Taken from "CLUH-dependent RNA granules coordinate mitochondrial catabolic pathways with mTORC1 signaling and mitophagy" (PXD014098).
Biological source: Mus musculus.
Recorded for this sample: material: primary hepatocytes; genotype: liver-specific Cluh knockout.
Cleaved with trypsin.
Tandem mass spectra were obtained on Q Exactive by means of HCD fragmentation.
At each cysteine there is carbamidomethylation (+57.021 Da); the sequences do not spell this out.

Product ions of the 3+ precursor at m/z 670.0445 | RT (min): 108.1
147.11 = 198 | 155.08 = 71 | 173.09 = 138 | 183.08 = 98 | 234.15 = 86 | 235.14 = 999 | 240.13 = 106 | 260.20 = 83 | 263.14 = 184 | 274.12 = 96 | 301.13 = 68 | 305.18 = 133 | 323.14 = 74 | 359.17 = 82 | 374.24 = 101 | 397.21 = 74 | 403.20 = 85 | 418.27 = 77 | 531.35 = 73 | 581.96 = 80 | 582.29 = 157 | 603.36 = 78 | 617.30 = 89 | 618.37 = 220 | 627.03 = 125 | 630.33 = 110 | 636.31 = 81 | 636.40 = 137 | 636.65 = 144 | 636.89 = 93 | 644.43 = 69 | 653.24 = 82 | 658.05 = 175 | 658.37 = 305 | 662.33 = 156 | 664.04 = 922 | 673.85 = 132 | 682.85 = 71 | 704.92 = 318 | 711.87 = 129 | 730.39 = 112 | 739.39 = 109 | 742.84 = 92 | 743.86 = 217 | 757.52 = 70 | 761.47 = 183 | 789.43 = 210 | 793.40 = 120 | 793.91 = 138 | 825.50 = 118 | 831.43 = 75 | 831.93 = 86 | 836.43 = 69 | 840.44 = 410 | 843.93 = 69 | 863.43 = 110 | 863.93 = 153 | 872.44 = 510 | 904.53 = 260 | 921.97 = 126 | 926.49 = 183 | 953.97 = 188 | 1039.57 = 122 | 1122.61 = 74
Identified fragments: 147.11 -> y1; 305.18 -> y3; 418.27 -> y4; 531.35 -> y5; 644.43 -> y6; 757.52 -> y7; 704.92 -> y12++; 761.47 -> y13++; 825.50 -> y14++; 904.53 -> y16++; 627.03 -> y17+++; 682.85 -> b12++; 739.39 -> b13++; 183.08 -> b2-H2O; 582.29 -> b6-H2O; 617.30 -> b11-H2O++; 673.85 -> b12-H2O++; 730.39 -> b13-H2O++; 173.09 -> a2; 664.04 -> p-H2O+++
Best hit: EAGTQLHRQTELLLLGTK, 0.99
Modified residues: none | Formula: C87H150N26O28 | Precursor mass error: +0.2 ppm | Intensity explained: 34% | Bond coverage: 11 of 17 | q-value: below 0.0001 | Measured neutral mass: 2007.112 Da | Residues whose order the peaks leave open: G3-T4, H7-E11, G16-T17
Probable second peptide in the scan: VYGTVYHM[+15.9949]IHGNPFNLK, charge 3, m/z 669.34; its peaks: 260.20 -> y2; 263.14 -> b2; 374.24 -> y3; 618.37 -> y5; 789.43 -> y7; 926.49 -> y8; 1039.57 -> y9